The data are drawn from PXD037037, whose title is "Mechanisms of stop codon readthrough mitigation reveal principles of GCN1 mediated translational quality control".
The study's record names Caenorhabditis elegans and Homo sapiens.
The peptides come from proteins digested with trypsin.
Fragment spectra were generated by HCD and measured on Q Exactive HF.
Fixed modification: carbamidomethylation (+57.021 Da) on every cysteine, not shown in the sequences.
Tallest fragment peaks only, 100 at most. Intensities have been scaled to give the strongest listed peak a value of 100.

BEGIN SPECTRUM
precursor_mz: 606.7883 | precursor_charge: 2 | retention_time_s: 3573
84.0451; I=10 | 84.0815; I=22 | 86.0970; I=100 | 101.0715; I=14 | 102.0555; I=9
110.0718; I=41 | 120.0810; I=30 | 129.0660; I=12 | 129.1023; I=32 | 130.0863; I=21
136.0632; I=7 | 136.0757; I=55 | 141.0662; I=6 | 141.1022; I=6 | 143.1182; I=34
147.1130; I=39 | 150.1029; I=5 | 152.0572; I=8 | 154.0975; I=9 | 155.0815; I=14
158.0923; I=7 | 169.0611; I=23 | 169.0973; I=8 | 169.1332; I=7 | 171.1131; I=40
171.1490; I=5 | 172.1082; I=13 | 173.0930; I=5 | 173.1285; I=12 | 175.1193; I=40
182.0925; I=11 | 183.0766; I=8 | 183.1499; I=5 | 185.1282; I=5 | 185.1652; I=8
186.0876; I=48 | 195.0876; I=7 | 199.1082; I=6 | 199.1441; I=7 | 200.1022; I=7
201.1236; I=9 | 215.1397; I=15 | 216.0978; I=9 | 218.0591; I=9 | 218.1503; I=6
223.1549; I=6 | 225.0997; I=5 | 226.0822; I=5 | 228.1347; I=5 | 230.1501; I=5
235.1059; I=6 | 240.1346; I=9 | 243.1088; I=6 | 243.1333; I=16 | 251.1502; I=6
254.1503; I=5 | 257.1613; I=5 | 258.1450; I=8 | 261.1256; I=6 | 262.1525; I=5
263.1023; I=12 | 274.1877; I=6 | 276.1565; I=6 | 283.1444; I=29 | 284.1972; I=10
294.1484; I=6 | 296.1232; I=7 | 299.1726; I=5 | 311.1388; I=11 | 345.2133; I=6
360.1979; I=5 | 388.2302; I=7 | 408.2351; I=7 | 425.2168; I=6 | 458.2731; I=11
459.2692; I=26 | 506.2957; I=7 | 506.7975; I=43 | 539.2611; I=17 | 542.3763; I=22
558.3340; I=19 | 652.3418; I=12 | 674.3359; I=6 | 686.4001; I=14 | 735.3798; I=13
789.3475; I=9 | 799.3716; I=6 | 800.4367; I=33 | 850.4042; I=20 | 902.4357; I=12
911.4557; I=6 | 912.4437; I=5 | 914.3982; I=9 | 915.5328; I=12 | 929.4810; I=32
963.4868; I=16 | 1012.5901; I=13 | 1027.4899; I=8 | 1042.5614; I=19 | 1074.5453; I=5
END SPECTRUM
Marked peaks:
84.0451  immonium Q-17
86.0970  immonium L/I
101.0715  immonium Q
136.0757  immonium Y
158.0923  a2
169.0611  b2-17
175.1193  y1
186.0876  b2
262.1525  y2
299.1726  b3
425.2168  y3
539.2611  y4
652.3418  y5
735.3798  y6-64
799.3716  y6
850.4042  y7-64
914.3982  y7
963.4868  y8-64
1027.4899  y8
Peptide matches:
1. GQLDM(ox)INYSR (secure, 99%)
Modifications: oxidation on M5 | Formula: C50H81N15O18S | Precursor mass error: +1.3 ppm | Share of listed intensity explained: 29% | Cleavages seen: 8 of 9 | Measured neutral mass: 1211.562 Da